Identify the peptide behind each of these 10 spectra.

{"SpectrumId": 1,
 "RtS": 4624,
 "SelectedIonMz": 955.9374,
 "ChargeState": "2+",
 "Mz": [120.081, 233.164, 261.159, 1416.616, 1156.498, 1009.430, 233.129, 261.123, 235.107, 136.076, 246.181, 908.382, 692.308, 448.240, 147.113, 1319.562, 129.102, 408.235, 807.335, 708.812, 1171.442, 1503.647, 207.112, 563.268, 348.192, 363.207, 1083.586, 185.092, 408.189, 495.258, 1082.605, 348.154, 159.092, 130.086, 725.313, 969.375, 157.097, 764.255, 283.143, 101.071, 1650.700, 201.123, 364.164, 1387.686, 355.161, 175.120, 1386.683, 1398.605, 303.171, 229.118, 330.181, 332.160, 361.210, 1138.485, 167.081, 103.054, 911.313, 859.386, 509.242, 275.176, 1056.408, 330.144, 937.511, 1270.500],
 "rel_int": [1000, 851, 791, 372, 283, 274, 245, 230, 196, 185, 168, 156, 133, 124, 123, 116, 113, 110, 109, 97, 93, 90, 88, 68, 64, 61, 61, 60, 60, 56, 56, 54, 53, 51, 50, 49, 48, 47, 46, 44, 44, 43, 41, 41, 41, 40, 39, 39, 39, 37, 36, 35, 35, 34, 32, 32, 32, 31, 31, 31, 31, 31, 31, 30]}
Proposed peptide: FLFSPYFTTDEDSDVK
Est. probability: 99%
Elemental formula: C89H123N17O30 | Calculated mass: 1909.8622 Da | Mass error: -1.0 ppm | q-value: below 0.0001 | Protein match: Rabaptin-5-associated exchange factor for Rab5 (Rabex-5, Q9W0H9)
Matched peaks: 120.081: Imm-F, 233.164: a2, 261.159: b2, 1416.616: y12, 1156.498: y10, 1009.430: y9, 233.129: internal PY-CO, 261.123: internal PY, 235.107: internal FS, 136.076: Imm-Y, 246.181: y2, 908.382: y8, 692.308: y6, 448.240: y4, 147.113: y1, 1319.562: y11, 129.102: y1-H2O, 807.335: y7, 708.812: y12^2+, 1503.647: y13, 207.112: internal FS-CO, 563.268: y5, 348.192: internal LFS, 185.092: internal SP, 408.189: internal PYF, 495.258: b4, 348.154: internal SPY, 130.086: y1-NH3, 725.313: internal PYFTTD, 157.097: internal SP-CO, 1650.700: y14, 1398.605: y12-H2O, 330.181: internal LFS-H2O, 332.160: internal FSP, 361.210: y3, 1138.485: y10-H2O, 167.081: internal SP-H2O, 509.242: internal PYFT, 330.144: internal SPY-H2O

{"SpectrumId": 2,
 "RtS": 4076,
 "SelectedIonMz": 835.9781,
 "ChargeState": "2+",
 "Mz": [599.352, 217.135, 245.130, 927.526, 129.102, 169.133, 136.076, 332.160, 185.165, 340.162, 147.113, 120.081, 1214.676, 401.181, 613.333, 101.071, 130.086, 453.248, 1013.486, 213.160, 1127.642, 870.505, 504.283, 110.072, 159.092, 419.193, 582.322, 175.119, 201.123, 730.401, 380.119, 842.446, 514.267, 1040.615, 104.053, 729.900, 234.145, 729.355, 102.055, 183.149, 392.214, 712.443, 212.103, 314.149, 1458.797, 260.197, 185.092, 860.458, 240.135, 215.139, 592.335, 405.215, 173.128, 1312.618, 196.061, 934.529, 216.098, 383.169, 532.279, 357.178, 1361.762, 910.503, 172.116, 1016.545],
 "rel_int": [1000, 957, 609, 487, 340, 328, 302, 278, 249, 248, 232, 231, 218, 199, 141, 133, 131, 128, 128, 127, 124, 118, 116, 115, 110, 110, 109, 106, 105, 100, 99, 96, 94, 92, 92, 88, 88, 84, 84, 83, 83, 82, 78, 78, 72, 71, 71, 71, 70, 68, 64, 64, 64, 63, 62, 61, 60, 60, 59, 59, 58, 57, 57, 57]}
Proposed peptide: IVPFSSLGGTIPNQIK
Est. probability: 99%
Elemental formula: C77H127N19O22 | Calculated mass: 1669.9403 Da | Mass error: +0.8 ppm | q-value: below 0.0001
Matched peaks: 599.352: y5, 927.526: y9, 129.102: y1-H2O, 332.160: internal PFS, 185.165: a2, 340.162: internal PNQ, 147.113: y1, 120.081: Imm-F, 1214.676: y12, 613.333: b6-H2O, 101.071: Imm-Q, 130.086: y1-NH3, 453.248: internal IPNQ, 213.160: b2, 1127.642: y11, 870.505: y8, 419.193: internal PFSS, 582.322: y5-NH3, 730.401: y14^2+ M+1, 1040.615: y10, 729.900: y14^2+, 314.149: internal PFS-H2O, 1458.797: y14, 260.197: y2, 216.098: internal GGT, 532.279: internal PFSSL, 910.503: y9-NH3

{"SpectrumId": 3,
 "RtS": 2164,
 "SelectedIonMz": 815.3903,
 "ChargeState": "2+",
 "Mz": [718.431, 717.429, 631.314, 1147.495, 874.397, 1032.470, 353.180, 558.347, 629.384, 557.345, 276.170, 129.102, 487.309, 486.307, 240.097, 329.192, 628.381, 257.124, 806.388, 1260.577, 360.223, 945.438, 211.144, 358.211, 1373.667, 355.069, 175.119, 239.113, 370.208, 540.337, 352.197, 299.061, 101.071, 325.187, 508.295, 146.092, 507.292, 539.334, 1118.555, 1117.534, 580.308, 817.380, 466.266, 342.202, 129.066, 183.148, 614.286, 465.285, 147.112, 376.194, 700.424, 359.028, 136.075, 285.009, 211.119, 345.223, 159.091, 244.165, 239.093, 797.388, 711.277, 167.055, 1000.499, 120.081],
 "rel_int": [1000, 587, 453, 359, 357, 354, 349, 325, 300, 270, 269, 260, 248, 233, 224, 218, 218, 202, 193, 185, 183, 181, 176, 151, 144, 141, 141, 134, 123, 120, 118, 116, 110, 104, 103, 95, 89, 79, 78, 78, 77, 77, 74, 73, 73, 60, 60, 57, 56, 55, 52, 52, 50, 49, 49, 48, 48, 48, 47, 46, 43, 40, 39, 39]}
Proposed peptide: QQLLDSAGGEPSASNR
Est. probability: 90%
Elemental formula: C65H108N22O27 | Calculated mass: 1628.7754 Da | Mass error: -5.8 ppm | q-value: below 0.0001 | Protein match: Nuclear migration protein nudC (nudC, Q9VVA6)
Matched peaks: 631.314: y6, 1147.495: y12, 874.397: y9, 1032.470: y11, 353.180: b3-NH3, 240.097: b2-NH3, 257.124: b2, 806.388: p-H2O^2+, 1260.577: y13, 945.438: y10, 1373.667: y14, 175.119: y1, 239.113: b2-H2O, 370.208: b3, 352.197: b3-H2O, 101.071: a1, 580.308: b5-H2O, 817.380: y8, 466.266: b4-NH3, 342.202: internal LLD, 614.286: y6-NH3, 465.285: b4-H2O, 376.194: y3

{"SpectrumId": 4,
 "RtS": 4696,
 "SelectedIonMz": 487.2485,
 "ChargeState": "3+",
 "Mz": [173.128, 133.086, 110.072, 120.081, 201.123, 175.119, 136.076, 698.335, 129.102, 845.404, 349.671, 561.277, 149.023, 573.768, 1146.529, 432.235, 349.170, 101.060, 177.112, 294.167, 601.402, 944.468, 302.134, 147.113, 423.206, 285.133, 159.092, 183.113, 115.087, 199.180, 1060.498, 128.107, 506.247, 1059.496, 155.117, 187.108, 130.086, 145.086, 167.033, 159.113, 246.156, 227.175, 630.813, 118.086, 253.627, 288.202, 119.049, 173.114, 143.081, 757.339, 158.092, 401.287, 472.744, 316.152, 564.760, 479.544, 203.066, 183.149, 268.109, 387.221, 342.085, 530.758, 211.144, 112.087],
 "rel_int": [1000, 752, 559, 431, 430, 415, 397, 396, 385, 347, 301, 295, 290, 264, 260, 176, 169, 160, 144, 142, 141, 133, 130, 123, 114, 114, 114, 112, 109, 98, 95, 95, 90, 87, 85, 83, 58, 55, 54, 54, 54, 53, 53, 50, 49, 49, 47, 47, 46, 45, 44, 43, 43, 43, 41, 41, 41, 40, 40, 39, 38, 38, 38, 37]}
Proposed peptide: LSISDVFHEWAR
Est. probability: 99%
Elemental formula: C67H98N18O19 | Calculated mass: 1458.7256 Da | Mass error: -1.3 ppm | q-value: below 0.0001 | Protein match: Dynein heavy chain, cytoplasmic (Dhc64C, P37276)
Matched peaks: 173.128: a2, 110.072: Imm-H, 120.081: Imm-F, 201.123: b2, 175.119: y1, 698.335: y5, 845.404: y6, 349.671: y5^2+, 561.277: y4, 573.768: y9^2+, 1146.529: y9, 432.235: y3, 944.468: y7, 302.134: internal SDV, 423.206: y6^2+, 285.133: internal FH, 159.092: Imm-W, 183.113: b2-H2O, 1060.498: y8 M+1, 1059.496: y8, 246.156: y2, 158.092: y1-NH3, 472.744: y7^2+, 316.152: internal ISD, 564.760: y9-H2O^2+, 203.066: internal SD, 112.087: Imm-R-NH3

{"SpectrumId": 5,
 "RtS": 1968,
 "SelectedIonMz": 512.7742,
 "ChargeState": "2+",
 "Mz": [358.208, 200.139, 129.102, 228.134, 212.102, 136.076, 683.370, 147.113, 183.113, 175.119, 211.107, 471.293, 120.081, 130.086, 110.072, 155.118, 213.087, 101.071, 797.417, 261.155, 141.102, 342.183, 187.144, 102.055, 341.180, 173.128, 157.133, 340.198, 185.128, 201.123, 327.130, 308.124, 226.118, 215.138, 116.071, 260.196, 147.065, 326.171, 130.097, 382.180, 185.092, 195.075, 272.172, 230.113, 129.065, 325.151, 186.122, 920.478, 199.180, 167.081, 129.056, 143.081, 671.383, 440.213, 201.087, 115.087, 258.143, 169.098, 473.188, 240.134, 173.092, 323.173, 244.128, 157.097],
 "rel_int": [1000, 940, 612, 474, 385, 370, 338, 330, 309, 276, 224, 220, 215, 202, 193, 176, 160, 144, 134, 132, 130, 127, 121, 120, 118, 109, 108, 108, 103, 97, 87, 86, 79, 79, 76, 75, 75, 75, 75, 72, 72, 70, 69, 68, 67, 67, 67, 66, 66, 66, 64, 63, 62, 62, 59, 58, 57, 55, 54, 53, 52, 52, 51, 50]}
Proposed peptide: NLNPDIPNK
Est. probability: 99%
Elemental formula: C44H73N13O15 | Calculated mass: 1023.5349 Da | Mass error: -1.0 ppm | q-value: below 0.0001
Matched peaks: 358.208: y3, 200.139: a2, 129.102: y1-H2O, 228.134: b2, 212.102: internal NP, 683.370: y6, 147.113: y1, 211.107: b2-NH3, 471.293: y4, 130.086: y1-NH3, 213.087: internal PD, 797.417: y7, 261.155: y2, 341.180: y3-NH3, 340.198: y3-H2O, 327.130: internal NPD, 326.171: internal PDI, 185.092: internal PD-CO, 325.151: b3-NH3, 440.213: internal LNPD, 244.128: y2-NH3

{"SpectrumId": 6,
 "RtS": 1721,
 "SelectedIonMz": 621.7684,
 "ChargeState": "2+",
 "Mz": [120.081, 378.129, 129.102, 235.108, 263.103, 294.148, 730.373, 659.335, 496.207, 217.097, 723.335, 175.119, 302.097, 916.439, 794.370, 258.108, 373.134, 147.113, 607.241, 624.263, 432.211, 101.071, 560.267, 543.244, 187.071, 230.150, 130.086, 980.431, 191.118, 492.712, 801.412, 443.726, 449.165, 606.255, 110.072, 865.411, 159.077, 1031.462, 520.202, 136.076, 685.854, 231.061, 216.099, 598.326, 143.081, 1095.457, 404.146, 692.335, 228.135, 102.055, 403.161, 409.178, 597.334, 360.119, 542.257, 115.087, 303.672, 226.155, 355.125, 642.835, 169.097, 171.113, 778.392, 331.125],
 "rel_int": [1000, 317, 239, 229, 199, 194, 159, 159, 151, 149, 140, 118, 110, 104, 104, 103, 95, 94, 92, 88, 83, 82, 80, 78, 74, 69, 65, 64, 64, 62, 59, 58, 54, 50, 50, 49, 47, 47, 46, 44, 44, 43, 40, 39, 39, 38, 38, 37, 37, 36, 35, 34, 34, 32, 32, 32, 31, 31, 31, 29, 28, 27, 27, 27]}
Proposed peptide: FDDAAVQSDM[+15.9949]K
Est. probability: 99%
Elemental formula: C51H79N13O21S | Calculated mass: 1241.5234 Da | Mass error: -0.9 ppm | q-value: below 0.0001 | Protein match: Heat shock 70 kDa protein cognate 4 (Hsc70-4, P11147)
Matched peaks: 120.081: Imm-F, 378.129: b3, 129.102: y1-H2O, 235.108: a2, 263.103: b2, 294.148: y2, 730.373: y7-CH4SO, 659.335: y6-CH4SO, 496.207: y4, 723.335: y6, 302.097: internal DDA, 916.439: y9-CH4SO, 794.370: y7, 258.108: internal DAA, 373.134: internal DDAA, 147.113: y1, 607.241: y5-NH3, 624.263: y5, 432.211: y4-CH4SO, 101.071: Imm-Q, 560.267: y5-CH4SO, 187.071: internal DA, 230.150: y2-CH4SO, 130.086: y1-NH3, 980.431: y9, 801.412: y8-CH4SO, 449.165: b4, 606.255: y5-H2O, 865.411: y8, 159.077: internal DA-CO, 1031.462: y10-CH4SO, 520.202: b5, 231.061: internal DD, 216.099: internal QS, 143.081: internal AA, 1095.457: y10, 228.135: internal VQ, 409.178: y3, 360.119: b3-H2O, 115.087: internal AA-CO, 171.113: internal AV, 331.125: internal QSD

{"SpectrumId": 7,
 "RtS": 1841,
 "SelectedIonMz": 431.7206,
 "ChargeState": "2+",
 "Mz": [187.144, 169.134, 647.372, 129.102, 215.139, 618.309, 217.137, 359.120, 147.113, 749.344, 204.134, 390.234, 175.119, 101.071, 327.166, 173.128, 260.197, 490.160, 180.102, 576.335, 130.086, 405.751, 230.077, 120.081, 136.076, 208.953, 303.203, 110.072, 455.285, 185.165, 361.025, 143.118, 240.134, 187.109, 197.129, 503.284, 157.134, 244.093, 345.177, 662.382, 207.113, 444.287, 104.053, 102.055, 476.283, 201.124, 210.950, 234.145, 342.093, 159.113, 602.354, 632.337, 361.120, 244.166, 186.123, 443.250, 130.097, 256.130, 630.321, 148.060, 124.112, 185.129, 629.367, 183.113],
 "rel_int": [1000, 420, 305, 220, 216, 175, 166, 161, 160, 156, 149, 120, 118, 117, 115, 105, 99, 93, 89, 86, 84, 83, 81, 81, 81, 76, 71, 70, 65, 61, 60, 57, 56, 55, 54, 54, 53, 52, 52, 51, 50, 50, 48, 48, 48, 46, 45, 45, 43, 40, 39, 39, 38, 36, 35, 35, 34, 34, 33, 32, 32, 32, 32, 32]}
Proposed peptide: LMDNEIK
Est. probability: 90%
Elemental formula: C36H63N9O13S | Calculated mass: 861.4266 Da | Mass error: +0.0 ppm | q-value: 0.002 | Protein match: Tat-binding protein-1 (Rpt5, Q9XZC3)
Matched peaks: 129.102: y1-H2O, 618.309: y5, 217.137: a2, 147.113: y1, 749.344: y6, 260.197: y2, 130.086: y1-NH3, 503.284: y4, 104.053: Imm-M, 102.055: Imm-E

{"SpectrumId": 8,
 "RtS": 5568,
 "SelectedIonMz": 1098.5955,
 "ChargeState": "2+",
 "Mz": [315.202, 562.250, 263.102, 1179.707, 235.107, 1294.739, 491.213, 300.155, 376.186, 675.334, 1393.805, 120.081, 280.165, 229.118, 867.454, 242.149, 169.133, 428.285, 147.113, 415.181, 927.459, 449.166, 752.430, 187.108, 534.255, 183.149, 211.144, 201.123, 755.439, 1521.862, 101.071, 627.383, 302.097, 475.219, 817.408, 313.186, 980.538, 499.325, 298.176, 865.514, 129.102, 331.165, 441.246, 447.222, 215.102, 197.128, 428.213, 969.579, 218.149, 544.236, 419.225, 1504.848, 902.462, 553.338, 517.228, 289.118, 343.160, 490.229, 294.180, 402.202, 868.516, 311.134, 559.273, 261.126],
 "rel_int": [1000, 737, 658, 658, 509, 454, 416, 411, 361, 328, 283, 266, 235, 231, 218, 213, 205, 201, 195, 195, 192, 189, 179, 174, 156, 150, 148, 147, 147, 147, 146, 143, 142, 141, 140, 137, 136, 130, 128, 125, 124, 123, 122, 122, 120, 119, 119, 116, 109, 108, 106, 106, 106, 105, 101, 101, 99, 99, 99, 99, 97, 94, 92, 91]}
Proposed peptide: DFLDALQVDPLTIQQALPAK
Est. probability: 99%
Elemental formula: C100H162N24O31 | Calculated mass: 2195.1838 Da | Mass error: -3.3 ppm | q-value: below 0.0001 | Protein match: Nucleoporin Nup188 (Nup188, A0A0B4K859)
Matched peaks: 315.202: y3, 562.250: b5, 263.102: b2, 1179.707: y11, 235.107: a2, 1294.739: y12, 491.213: b4, 300.155: internal LDA, 376.186: b3, 675.334: b6, 1393.805: y13, 120.081: Imm-F, 229.118: internal LD, 242.149: internal LQ, 428.285: y4, 147.113: y1, 752.430: y14-H2O^2+, 187.108: internal VD-CO, 534.255: a5, 183.149: internal PL-CO, 211.144: internal PL, 201.123: y2-NH3, 755.439: y7, 1521.862: y14, 101.071: Imm-Q, 627.383: y6, 313.186: internal ALQ, 499.325: y5, 298.176: y3-NH3, 129.102: y1-H2O, 441.246: internal IQQA, 447.222: internal FLDA, 215.102: internal VD, 428.213: internal DALQ, 969.579: y9, 218.149: y2, 544.236: b5-H2O, 1504.848: y14-NH3, 902.462: b8, 343.160: internal QVD

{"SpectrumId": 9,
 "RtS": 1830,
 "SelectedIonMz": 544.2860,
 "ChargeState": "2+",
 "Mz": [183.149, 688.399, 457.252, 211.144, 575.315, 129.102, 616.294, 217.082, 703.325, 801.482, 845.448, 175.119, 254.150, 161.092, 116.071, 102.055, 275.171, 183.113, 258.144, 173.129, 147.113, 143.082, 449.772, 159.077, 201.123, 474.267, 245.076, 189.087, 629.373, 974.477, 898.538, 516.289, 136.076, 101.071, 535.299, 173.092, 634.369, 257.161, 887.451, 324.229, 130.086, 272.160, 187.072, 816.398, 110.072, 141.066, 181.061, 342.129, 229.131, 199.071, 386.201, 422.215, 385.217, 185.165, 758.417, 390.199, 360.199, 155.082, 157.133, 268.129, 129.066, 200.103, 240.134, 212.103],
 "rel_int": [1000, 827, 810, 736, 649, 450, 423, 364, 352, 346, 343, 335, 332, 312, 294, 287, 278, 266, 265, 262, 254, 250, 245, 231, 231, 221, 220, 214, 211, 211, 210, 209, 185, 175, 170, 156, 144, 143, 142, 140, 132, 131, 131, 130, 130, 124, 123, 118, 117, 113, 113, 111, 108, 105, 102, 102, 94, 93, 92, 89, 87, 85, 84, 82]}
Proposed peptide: ISALSPEDQK
Est. probability: 99%
Elemental formula: C46H78N12O18 | Calculated mass: 1086.5557 Da | Mass error: +1.6 ppm | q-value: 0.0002 | Protein match: Regeneration, isoform B (rgn, M9PFV8)
Matched peaks: 129.102: y1-H2O, 616.294: y5, 703.325: y6, 254.150: b3-H2O, 102.055: Imm-E, 275.171: y2, 183.113: b2-H2O, 258.144: y2-NH3, 173.129: a2, 147.113: y1, 201.123: b2, 974.477: y9, 101.071: Imm-Q, 257.161: y2-H2O, 887.451: y8, 130.086: y1-NH3, 272.160: b3, 342.129: internal PED, 390.199: y3

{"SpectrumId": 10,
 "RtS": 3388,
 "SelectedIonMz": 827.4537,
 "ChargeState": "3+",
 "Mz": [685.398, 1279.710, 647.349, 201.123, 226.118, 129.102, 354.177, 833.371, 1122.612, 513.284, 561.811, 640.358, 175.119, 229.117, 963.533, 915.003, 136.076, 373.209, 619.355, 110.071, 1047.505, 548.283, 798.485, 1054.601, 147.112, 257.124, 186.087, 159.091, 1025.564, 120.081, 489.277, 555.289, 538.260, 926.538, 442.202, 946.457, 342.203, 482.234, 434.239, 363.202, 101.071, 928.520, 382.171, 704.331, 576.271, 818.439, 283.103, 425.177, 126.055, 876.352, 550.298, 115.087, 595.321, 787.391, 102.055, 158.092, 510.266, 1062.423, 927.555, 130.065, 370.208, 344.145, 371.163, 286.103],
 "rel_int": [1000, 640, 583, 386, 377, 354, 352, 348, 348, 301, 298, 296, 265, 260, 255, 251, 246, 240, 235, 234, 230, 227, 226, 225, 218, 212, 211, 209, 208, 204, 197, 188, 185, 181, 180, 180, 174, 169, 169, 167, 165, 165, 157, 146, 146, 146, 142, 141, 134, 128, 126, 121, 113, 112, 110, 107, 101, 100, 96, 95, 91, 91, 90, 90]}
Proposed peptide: NAGQALPPPAAGGVPQQQLPVGAVSR
Est. probability: 90%
Elemental formula: C108H178N34O33 | Calculated mass: 2479.3296 Da | Mass error: +3.9 ppm | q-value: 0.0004 | Protein match: Ergic53, isoform A (ergic53, Q9V3A8)
Matched peaks: 685.398: y7, 1279.710: y12, 354.177: internal PQQ, 640.358: y12^2+, 175.119: y1, 963.533: y20^2+, 915.003: y19^2+, 798.485: y8, 1054.601: y10, 257.124: internal AGQ, 186.087: b2, 489.277: y5, 555.289: b6, 538.260: b6-NH3, 926.538: y9, 442.202: b5, 482.234: internal PQQQ, 434.239: internal PPPAA, 363.202: internal PPPA, 101.071: Imm-Q, 425.177: b5-NH3, 595.321: internal PQQQL, 158.092: a2, 370.208: internal QQL, 371.163: b4

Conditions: Biological source: Drosophila melanogaster. The peptides come from proteins digested with trypsin. The mass spectrometer used was Q Exactive, with HCD as the fragmentation method.